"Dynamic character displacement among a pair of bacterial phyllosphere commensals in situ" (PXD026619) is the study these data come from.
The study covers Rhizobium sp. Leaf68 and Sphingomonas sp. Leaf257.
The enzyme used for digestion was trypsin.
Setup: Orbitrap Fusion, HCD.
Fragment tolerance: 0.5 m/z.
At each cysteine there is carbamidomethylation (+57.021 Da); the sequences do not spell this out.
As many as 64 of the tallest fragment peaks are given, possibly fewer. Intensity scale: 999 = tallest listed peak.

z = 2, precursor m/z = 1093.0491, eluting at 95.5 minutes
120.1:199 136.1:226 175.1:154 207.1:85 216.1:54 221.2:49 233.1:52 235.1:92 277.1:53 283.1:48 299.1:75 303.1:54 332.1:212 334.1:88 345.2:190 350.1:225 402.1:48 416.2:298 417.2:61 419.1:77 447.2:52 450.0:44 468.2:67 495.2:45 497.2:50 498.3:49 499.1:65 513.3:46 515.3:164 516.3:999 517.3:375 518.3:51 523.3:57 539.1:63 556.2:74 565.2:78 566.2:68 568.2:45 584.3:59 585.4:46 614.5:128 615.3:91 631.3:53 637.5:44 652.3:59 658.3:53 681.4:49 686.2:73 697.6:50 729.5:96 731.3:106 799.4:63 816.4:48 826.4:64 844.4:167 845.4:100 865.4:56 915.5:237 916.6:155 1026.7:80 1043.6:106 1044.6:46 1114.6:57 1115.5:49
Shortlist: {"AYYGEFLINAQGEDVVAGIR": "99%"}
Modified residues: none | Elemental formula: C99H149N25O31 | Theoretical neutral mass: 2184.0851 Da | Precursor error: -0.7 ppm | Bonds covered: 12 of 19
Fragment annotation:
120.1 199 F immonium
136.1 226 Y immonium
175.1 154 y1
207.1 85 a2
216.1 54 unknown
221.2 49 unknown
233.1 52 unknown
235.1 92 b2
277.1 53 unknown
283.1 48 unknown
299.1 75 unknown
303.1 54 unknown
332.1 212 unknown
334.1 88 unknown
345.2 190 y3
350.1 225 unknown
402.1 48 unknown
416.2 298 y4
417.2 61 y4 iso1
419.1 77 unknown
447.2 52 unknown
450.0 44 unknown
468.2 67 unknown
495.2 45 unknown
497.2 50 unknown
498.3 49 unknown
499.1 65 unknown
513.3 46 unknown
515.3 164 y5
516.3 999 unknown
517.3 375 unknown
518.3 51 unknown
523.3 57 unknown
539.1 63 unknown
556.2 74 a5
565.2 78 unknown
566.2 68 unknown
568.2 45 unknown
584.3 59 b5
585.4 46 unknown
614.5 128 y6
615.3 91 unknown
631.3 53 unknown
637.5 44 unknown
652.3 59 unknown
658.3 53 unknown
681.4 49 unknown
686.2 73 unknown
697.6 50 unknown
729.5 96 y7
731.3 106 b6
799.4 63 unknown
816.4 48 a7
826.4 64 b7-H2O
844.4 167 b7
845.4 100 b7 iso1
865.4 56 unknown
915.5 237 y9
916.6 155 y9 iso1
1026.7 80 unknown
1043.6 106 y10
1044.6 46 y10 iso1
1114.6 57 unknown
1115.5 49 unknown